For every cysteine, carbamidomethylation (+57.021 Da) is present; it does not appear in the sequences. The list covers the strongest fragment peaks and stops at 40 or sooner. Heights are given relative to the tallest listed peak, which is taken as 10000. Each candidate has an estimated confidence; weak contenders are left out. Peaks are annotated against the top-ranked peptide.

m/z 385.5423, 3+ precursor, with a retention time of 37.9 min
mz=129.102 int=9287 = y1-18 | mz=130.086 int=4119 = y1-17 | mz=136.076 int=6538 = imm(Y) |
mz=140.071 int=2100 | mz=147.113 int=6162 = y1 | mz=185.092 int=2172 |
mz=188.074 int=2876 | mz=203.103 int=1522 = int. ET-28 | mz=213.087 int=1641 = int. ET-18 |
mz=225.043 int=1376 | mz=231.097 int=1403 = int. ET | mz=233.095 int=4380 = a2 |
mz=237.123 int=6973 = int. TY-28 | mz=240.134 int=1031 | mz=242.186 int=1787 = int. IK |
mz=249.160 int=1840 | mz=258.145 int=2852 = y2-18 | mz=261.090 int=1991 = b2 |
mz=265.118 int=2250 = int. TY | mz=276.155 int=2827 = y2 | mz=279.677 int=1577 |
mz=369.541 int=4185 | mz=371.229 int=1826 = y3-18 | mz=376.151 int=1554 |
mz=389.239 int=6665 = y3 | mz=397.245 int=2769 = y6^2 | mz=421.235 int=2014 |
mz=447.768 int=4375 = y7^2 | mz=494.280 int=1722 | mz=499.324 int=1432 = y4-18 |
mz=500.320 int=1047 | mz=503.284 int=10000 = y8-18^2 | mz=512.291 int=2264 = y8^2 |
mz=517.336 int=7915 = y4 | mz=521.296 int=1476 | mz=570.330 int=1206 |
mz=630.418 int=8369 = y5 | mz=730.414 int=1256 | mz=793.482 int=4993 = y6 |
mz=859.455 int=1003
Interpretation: METYIKLEK, secure, 99%
Modified residues: none; Monoisotopic mass: 1153.6053 Da; Protein match: Cyclin-dependent kinase 17 (CDK17, Q00537); Protein positions: 189-197; Species: Homo sapiens; Precursor neutral mass: 1153.605 Da; Order taken from the database: none

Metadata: The specimen is from Homo sapiens. Protein digestion was performed with trypsin. These are HCD spectra.